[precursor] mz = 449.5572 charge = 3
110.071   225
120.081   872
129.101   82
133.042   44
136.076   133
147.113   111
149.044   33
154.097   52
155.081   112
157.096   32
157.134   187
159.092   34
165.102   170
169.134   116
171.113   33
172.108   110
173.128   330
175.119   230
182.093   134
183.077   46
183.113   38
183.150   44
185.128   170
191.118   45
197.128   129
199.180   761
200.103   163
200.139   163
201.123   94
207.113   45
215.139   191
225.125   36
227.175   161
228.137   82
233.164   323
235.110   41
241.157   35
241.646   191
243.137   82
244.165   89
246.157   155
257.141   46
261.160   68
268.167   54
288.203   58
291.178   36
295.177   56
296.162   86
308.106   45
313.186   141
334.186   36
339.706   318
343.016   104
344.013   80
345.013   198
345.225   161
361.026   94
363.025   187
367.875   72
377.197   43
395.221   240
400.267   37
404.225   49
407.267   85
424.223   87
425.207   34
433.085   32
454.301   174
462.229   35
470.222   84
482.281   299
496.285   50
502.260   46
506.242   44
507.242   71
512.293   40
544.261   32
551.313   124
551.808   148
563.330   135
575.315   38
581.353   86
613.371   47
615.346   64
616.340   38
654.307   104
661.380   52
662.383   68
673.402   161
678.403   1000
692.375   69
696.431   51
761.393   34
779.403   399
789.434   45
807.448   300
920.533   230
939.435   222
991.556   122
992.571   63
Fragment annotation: 120.081 -> imm F, 779.403 -> y6, 233.164 -> a2, 939.435 -> y7, 563.330 -> y4, 136.076 -> imm Y, 147.113 -> y1, 244.165 -> y2, 470.222 -> y7^2, 129.101 -> y1-H2O, 692.375 -> y5, 261.160 -> b2, 133.042 -> imm C(cam), 400.267 -> y3, 761.393 -> y6-H2O
Peptide call: FLFC(+57.02)SEYRPK (high)
Chemical formula: C63H91N15O16S
Theoretical neutral mass: 1345.6489 Da
Matched intensity: 21%
Bond coverage: 8 of 9
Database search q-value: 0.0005
Measured neutral mass: 1345.650 Da

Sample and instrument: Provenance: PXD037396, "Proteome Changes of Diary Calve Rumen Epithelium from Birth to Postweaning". The sample derives from Bos taurus. Rumen epithelium ground in liquid nitrogen, lysed in urea buffer, reduced, alkylated, acetone precipitated, trypsin digested and C18 desalted. Label-free nanoLC-MS/MS on a C18 column with a Q Exactive HF, data-dependent top-40 HCD. Sample details: strain: Holstein; material: rumen epithelium. The sample was digested using trypsin. Peptides were fragmented with HCD and the spectra were recorded on Q Exactive HF.